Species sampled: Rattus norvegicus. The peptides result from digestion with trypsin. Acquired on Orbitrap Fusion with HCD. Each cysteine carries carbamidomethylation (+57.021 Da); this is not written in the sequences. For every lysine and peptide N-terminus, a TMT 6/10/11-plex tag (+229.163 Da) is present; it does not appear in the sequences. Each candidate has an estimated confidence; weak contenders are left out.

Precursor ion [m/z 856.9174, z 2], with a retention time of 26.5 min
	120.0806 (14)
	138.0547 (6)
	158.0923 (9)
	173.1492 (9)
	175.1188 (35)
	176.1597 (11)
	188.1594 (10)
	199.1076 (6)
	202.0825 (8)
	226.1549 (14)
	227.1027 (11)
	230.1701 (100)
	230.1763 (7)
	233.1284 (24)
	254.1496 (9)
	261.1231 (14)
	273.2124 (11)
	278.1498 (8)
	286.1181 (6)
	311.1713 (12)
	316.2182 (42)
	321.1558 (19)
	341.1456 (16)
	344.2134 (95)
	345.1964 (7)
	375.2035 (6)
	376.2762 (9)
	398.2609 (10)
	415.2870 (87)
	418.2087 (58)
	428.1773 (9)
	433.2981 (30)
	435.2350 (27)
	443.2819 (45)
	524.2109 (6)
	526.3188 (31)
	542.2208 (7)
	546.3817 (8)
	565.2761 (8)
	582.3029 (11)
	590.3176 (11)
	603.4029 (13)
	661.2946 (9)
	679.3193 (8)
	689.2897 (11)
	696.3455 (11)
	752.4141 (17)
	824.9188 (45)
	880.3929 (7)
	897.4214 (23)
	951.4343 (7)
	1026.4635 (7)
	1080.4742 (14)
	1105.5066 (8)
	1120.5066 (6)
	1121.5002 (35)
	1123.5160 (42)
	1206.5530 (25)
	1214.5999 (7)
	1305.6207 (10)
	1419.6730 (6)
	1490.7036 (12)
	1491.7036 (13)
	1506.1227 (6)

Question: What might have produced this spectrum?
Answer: NVM[Oxidation]PENSNFPYR, very high

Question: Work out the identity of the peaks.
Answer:
175.1188 → y1
435.2350 → y3
582.3029 → y4
696.3455 → y5
897.4214 → y7
1026.4635 → y8
1123.5160 → y9
344.2134 → b1
443.2819 → b2
590.3176 → b3
158.0923 → y1-NH3
321.1558 → y2-NH3
418.2087 → y3-NH3
565.2761 → y4-NH3
679.3193 → y5-NH3
880.3929 → y7-NH3
1105.5066 → y9-H2O
1206.5530 → y10-CH4SO
1305.6207 → y11-CH4SO
526.3188 → b3-CH4SO
752.4141 → b5-CH4SO
1214.5999 → b9-CH4SO
316.2182 → a1
415.2870 → a2
824.9188 → precursor-CH4SO^2
199.1076 → internal PE-CO
202.0825 → internal NS
227.1027 → internal PE
233.1284 → internal PY-CO
261.1231 → internal PY
341.1456 → internal PEN
428.1773 → internal PENS
542.2208 → internal PENSN
689.2897 → internal PENSNF
120.0806 → F immonium
230.1701 → tag ion

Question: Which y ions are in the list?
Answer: y1, y3, y4, y5, y7, y8 and y9.

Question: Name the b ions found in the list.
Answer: b1, b2 and b3.

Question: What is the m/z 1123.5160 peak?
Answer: The ion y9 accounts for m/z 1123.5160: the last 9 residues (PENSNFPYR), charge 1+.